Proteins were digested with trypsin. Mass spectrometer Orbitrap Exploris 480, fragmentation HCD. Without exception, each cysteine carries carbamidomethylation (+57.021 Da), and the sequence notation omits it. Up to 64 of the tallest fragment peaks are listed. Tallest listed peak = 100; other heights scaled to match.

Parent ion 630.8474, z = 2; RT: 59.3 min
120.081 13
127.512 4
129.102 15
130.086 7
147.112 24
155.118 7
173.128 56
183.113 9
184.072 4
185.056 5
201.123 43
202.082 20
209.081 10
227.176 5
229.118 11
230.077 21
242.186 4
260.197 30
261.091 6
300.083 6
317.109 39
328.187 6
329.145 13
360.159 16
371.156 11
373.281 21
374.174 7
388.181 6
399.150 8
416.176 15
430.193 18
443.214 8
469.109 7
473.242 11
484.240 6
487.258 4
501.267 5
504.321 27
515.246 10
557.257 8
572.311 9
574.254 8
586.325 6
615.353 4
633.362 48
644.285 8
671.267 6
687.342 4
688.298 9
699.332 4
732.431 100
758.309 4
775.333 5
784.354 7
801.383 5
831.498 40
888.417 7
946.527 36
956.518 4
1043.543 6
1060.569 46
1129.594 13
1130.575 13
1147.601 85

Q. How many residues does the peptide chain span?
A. It contains 11 residues.

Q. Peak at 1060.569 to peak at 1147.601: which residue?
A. Difference 87.032, in line with serine (S) (residue mass 87.032).

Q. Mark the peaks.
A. 147.112 = y1 +K | 260.197 = y2 +L | 373.281 = y3 +L | 504.321 = y4 +M | 633.362 = y5 +E | 732.431 = y6 +V | 831.498 = y7 +V | 946.527 = y8 +D | 1060.569 = y9 +N | 1147.601 = y10 +S | 201.123 = b2 +IS | 430.193 = b4 +ND | 888.417 = b8 | 129.102 = y1-H2O | 130.086 = y1-NH3 | 242.186 = y2-H2O | 615.353 = y5-H2O | 1043.543 = y9-NH3 | 1129.594 = y10-H2O | 1130.575 = y10-NH3 | 183.113 = b2-H2O | 173.128 = a2 | 184.072 = internal SN-H2O | 202.082 = internal SN | 227.176 = internal LL | 229.118 = internal VE | 230.077 = internal ND | 261.091 = internal EM | 317.109 = internal SND | 328.187 = internal VVE | 329.145 = internal NDV | 360.159 = internal VEM | 374.174 = internal EML | 416.176 = internal SNDV | 443.214 = internal DVVE | 473.242 = internal VEML | 487.258 = internal EMLL

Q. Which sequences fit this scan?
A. {"ISNDVVEMLLK": 0.99}

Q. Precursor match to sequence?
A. By calculation the m/z is 630.8470, which means an error of +0.6 ppm.

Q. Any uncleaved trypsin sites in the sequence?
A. The peptide contains none.

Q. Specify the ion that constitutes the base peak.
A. m/z 732.431 is y6: the last 6 residues (VEMLLK), charge 1+.

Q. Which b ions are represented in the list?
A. b2, b4 and b8.